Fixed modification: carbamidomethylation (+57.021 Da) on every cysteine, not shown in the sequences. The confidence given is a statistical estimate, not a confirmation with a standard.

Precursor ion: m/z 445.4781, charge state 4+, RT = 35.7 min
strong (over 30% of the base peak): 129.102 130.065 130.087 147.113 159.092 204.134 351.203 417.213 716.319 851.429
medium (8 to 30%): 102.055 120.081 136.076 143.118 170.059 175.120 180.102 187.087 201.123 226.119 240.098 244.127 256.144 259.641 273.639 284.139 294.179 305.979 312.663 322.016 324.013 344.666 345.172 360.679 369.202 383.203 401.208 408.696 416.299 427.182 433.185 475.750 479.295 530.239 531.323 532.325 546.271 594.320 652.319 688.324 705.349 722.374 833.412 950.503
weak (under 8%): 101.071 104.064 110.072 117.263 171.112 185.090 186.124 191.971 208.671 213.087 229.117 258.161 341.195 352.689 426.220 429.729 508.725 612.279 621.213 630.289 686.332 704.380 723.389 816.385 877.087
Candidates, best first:
- IM[+15.9949]REPWVEQDKFGK, 99%
Modifications: oxidation on M2 | Chemical formula: C80H123N21O23S | Theoretical neutral mass: 1777.8821 Da | Mass error: +0.6 ppm | Bonds covered: 10 of 13 | Organism: Homo sapiens | Order not fixed by the main ion series: M2-E4, P5-W6
Matched peaks: 101.071 -> immonium Q | 102.055 -> immonium E | 120.081 -> immonium F | 129.102 -> y1-H2O | 130.087 -> y1-NH3 | 147.113 -> y1 | 159.092 -> immonium W | 186.124 -> y2-H2O | 204.134 -> y2 | 273.639 -> b4^2 | 351.203 -> y3 | 352.689 -> y6-H2O^2 | 383.203 -> int. REP | 417.213 -> y7-H2O^2 | 426.220 -> y7^2 | 433.185 -> int. M[+15.9949]RE | 475.750 -> y8^2 | 479.295 -> y4 | 530.239 -> int. M[+15.9949]REP | 546.271 -> b4 | 594.320 -> y5 | 704.380 -> y6-H2O | 705.349 -> y6-NH3 | 722.374 -> y6 | 833.412 -> y13^2 | 851.429 -> y7 | 950.503 -> y8

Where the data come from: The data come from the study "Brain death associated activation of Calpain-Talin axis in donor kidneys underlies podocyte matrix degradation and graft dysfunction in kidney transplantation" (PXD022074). Biological source: Homo sapiens. The sample: run type: fraction series; material: kidney cortex biopsy, pooled; fraction: gel slice 15. Digest: trypsin. The experiment used Q Exactive HF as its mass spectrometer.